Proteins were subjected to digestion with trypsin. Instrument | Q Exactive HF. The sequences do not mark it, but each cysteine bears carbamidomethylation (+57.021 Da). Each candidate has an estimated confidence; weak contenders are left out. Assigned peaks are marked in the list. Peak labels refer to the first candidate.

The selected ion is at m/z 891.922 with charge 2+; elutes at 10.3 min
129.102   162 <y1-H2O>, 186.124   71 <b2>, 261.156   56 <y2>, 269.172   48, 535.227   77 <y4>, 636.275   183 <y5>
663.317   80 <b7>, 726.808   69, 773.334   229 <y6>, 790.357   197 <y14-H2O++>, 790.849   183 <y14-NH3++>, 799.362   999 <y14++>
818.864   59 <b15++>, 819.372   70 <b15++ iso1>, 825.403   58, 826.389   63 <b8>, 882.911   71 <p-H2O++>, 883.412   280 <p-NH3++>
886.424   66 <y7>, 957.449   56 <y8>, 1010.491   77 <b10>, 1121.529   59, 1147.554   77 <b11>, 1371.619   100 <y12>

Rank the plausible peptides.
GKPEGGHYALHTCNNK (confidence 99%)

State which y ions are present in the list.
y2, y4, y5, y6, y7, y8, y12 and y14.